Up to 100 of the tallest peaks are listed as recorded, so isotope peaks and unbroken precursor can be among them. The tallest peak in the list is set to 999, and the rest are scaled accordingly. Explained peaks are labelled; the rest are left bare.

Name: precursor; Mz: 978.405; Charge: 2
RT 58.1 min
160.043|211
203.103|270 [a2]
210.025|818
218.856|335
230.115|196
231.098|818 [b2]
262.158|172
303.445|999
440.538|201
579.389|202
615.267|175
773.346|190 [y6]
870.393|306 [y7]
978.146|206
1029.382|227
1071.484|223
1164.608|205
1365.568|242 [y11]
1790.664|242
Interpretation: TEMTQYMNSPSMNMYK, 90%
Mods: none
Molecular formula: C81H126N20O28S4
Theoretical neutral mass: 1954.7933 Da
Explained intensity: 29%
Cleavages seen: 4 of 15
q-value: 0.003
Source protein: Regulatory protein zeste (Dvir\GJ22350, A0A0Q9WDM7)
Position in protein: 40-55
Neutral mass: 1954.795 Da

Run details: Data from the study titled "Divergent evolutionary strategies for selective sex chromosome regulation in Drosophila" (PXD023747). The sample derives from Drosophila virilis. The sample: treatment: FLAG-only control pull-down; extract: anti-FLAG affinity purification, on-bead tryptic digest. enzyme=trypsin. Run on Q Exactive HF, fragmented with HCD.